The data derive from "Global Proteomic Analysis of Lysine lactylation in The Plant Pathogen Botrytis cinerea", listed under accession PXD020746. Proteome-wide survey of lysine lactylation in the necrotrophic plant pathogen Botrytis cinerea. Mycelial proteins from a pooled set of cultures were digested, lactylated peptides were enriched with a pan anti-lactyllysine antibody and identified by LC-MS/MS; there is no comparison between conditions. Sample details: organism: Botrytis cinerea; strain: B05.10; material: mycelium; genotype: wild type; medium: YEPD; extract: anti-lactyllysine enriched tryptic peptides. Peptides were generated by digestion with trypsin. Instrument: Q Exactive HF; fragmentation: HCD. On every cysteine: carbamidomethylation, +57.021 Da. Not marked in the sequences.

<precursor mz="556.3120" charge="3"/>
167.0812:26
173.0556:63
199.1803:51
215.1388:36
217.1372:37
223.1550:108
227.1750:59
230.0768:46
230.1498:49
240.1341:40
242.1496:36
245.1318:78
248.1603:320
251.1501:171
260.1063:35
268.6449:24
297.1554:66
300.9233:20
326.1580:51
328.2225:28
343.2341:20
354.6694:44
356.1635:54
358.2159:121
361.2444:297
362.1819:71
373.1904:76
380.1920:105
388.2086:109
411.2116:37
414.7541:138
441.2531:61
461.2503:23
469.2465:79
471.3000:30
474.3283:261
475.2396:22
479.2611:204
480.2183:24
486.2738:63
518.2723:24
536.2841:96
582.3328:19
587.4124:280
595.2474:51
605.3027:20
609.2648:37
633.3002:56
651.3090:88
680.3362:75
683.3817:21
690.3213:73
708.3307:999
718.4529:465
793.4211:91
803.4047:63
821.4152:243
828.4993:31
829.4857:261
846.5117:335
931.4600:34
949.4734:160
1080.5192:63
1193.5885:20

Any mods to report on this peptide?
None to report.

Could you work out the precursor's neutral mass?
The expression (m/z − 1.00728) × 3 evaluates to 1665.914 Da.

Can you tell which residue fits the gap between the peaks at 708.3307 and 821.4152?
A gap of 113.0845 fits leucine or isoleucine (L/I), residue mass 113.0841.

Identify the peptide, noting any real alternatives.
{"HIEVGDGLQMLIITK": "99%"}

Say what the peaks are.
248.16: y2 | 361.24: y3 | 474.33: y4 | 587.41: y5 | 718.45: y6 | 846.51: y7 | 251.15: b2 | 380.19: b3 | 479.26: b4 | 240.13: b4^2+ | 536.28: b5 | 268.64: b5^2+ | 651.31: b6 | 326.16: b6^2+ | 708.33: b7 | 354.67: b7^2+ | 821.42: b8 | 411.21: b8^2+ | 949.47: b9 | 475.24: b9^2+ | 1080.52: b10 | 1193.59: b11 | 230.15: y2-18 | 343.23: y3-18 | 828.50: y7-18 | 829.49: y7-17 | 414.75: y7-18^2+ | 471.30: y8-18^2+ | 362.18: b3-18 | 461.25: b4-18 | 518.27: b5-18 | 633.30: b6-18 | 690.32: b7-18 | 803.40: b8-18 | 931.46: b9-18 | 223.16: a2 | 680.34: a7 | 793.42: a8 | 173.06: internal-GD | 199.18: internal-LI-28 | 215.14: internal-IT | 217.14: internal-ML-28 | 227.18: internal-LI | 230.08: internal-GDG | 242.15: internal-LQ | 245.13: internal-ML | 260.11: internal-QM | 328.22: internal-IIT | 358.22: internal-MLI | 373.19: internal-LQM | 486.27: internal-LQML

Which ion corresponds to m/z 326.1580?
The ion b6^2+ accounts for m/z 326.1580: the first 6 residues (HIEVGD), charge 2+.

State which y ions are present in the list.
y2, y3, y4, y5, y6 and y7.

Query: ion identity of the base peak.
The signal at m/z 708.3307 is annotated b7: the first 7 residues (HIEVGDG), charge 1+.

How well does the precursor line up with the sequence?
Since the calculated m/z is 556.3114, the error works out to +1.1 ppm.